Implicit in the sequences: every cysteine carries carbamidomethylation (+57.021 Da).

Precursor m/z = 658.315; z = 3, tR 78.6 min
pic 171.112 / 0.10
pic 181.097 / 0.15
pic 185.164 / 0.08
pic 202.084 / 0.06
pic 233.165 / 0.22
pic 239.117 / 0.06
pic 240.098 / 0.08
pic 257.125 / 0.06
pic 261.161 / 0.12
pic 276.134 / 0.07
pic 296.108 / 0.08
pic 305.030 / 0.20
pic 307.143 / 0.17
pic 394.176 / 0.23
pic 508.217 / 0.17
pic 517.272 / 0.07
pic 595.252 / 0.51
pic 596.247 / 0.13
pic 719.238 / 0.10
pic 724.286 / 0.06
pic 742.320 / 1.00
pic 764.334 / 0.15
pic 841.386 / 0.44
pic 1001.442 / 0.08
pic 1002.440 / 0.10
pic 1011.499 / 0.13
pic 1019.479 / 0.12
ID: LFQQSCPTGLVFSNSCK
Probability: 0.99
Other possibilities: -
Mods: only the fixed ones | Calculated monoisotopic mass: 1971.9183 Da | Bond coverage: 11 of 16 | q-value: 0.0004 | Protein match: Chitotriosidase-1 (CHIT1, Q13231) | Residues: 445-461 | Order not shown by the fragments: L1-F2, S5-C6, P7-T8, C16-K17
Interpreted peaks: y6 = 742.320, y5 = 595.252, y7 = 841.386, y3 = 394.176, a2 = 233.165, y4 = 508.217, y2 = 307.143, b6 = 764.334, y9 = 1011.499, b9 = 1019.479, b2 = 261.161, b9-NH3 = 1002.440, int(GL) = 171.112, b9-H2O = 1001.442, int(FQ) = 276.134, b4 = 517.272, int(QQ) = 257.125, int(SN) = 202.084

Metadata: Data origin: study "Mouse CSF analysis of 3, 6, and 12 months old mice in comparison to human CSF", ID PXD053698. Organisms in this study: Homo sapiens and Mus musculus. Sample conditions: clinical group: no history of neurological disease; material: cerebrospinal fluid. The protein sample was treated with trypsin for digestion. Acquisition: HCD on Q Exactive.